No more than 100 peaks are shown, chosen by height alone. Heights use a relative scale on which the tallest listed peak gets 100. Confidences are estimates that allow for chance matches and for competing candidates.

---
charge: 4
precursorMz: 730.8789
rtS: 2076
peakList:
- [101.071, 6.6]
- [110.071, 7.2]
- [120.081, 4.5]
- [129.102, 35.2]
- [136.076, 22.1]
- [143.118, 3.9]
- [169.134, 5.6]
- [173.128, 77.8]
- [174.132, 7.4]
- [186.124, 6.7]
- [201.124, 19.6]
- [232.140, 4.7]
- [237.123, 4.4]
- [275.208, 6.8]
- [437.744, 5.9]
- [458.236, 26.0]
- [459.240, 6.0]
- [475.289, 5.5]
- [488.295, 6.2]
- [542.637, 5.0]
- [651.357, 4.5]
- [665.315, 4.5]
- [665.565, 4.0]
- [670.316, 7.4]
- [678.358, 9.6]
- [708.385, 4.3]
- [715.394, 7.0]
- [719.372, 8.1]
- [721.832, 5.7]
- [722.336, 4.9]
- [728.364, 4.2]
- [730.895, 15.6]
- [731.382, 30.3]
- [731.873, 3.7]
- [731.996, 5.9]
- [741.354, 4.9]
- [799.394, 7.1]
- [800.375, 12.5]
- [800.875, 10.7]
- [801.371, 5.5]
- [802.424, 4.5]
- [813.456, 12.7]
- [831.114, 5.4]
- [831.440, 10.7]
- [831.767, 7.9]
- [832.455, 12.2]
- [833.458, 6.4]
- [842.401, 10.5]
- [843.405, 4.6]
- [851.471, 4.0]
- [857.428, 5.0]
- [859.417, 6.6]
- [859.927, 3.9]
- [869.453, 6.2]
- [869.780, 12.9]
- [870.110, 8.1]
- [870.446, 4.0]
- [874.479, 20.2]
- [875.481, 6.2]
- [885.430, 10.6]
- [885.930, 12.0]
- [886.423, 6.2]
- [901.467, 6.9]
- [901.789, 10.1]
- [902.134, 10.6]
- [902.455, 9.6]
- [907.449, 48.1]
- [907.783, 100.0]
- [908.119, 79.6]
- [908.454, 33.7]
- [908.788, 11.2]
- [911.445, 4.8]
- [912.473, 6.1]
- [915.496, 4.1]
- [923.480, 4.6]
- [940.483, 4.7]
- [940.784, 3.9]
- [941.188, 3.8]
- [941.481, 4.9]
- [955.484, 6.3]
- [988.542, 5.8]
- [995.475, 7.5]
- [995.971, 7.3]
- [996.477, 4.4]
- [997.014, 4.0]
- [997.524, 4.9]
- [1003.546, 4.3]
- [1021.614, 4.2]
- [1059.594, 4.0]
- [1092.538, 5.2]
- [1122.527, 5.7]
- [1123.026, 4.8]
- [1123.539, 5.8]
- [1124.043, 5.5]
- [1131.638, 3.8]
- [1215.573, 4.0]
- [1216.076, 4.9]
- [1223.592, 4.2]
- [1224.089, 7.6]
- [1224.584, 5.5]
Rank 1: TVNDSLARFDASVEHFKQTALDAEKK
Chance of being right: 99%
Modified residues: none
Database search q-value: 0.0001
Source protein: Alanine--tRNA ligase (alaS, B2UKT4)
Protein positions: 790-815
Protein's organism: Akkermansia muciniphila
Peaks accounted for: 101.071: Imm-Q, 110.071: Imm-H, 120.081: Imm-F, 129.102: y(1)-H2O, 173.128: a(2), 174.132: a(2) M+1, 201.124: b(2), 275.208: y(2), 475.289: y(4), 488.295: internal-LARF, 708.385: y(12)(2+), 831.114: y(22)(3+), 857.428: y(15)-NH3(2+), 869.453: y(23)(3+), 869.780: y(23)(3+) M+1, 870.110: y(23)(3+) M+2, 870.446: y(23)(3+) M+3, 901.467: y(16)(2+), 907.449: y(24)(3+), 907.783: y(24)(3+) M+1, 908.119: y(24)(3+) M+2, 908.454: y(24)(3+) M+3, 940.483: y(25)(3+), 1003.546: y(9), 1131.638: y(10), 1223.592: b(22)(2+), 1224.089: b(22)(2+) M+1, 1224.584: b(22)(2+) M+2

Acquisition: Biological source: Akkermansia muciniphila ATCC BAA-835. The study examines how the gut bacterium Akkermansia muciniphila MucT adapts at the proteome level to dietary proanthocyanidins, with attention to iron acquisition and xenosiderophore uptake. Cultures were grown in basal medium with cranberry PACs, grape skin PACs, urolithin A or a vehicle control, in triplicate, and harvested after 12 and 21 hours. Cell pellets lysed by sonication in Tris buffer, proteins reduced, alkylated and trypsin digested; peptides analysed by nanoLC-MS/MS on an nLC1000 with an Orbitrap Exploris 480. Recorded for this sample: strain: MucT (ATCC BAA-835); material: cells; medium: basal medium; treatment: vehicle control; time: 21 h. Digestion of the proteins employed trypsin. Run on Orbitrap Exploris 480, fragmented with HCD.